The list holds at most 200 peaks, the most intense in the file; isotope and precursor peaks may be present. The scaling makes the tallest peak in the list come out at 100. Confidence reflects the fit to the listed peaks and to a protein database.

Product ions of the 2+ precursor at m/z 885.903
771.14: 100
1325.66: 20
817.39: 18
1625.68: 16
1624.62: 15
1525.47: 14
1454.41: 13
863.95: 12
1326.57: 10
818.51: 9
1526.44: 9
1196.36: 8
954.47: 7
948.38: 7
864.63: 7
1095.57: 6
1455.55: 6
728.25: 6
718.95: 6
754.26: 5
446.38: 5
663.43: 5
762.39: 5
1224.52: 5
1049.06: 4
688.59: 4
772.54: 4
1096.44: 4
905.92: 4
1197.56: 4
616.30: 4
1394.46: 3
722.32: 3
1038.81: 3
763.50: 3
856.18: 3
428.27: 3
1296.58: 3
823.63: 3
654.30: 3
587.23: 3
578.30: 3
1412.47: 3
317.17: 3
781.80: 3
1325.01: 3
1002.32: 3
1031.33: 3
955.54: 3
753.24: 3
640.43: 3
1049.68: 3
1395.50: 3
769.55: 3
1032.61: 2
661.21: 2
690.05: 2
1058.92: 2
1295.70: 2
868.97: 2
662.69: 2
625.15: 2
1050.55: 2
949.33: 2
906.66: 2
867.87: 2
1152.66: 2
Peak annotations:
  317.17 y3
  446.38 y4
  722.32 y6
  954.47 y8
  771.14 y12++
  817.39 b6
  948.38 b7
  1196.36 b9
  1325.66 b10
  1454.41 b11
  1525.47 b12
  1624.62 b13
  428.27 y4-H2O
  1031.33 b8-H2O
  818.51 b6 isotope
  949.33 b7 isotope
  955.54 y8 isotope
  1326.57 b10 isotope
  1455.55 b11 isotope
  1526.44 b12 isotope
  1625.68 b13 isotope
First choice: TEWREDMTFEEAVK [99%]
Elemental formula: C77H115N19O27S
Bonds covered: 9 of 13
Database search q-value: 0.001
Order taken from the database: T1-E2, W3-D6

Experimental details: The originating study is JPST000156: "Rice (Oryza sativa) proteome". In terms of species, the sample is from Oryza sativa. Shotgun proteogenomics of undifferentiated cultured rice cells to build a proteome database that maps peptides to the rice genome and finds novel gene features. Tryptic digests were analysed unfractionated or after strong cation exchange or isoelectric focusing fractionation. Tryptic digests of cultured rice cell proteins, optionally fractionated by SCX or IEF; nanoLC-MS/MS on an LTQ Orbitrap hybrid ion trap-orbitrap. The sample: material: undifferentiated cultured cells; extract: tryptic digest. Enzyme used for proteolysis: trypsin. Spectra were acquired on LTQ Orbitrap. Low-resolution MS/MS; allow 0.5 m/z on fragment masses.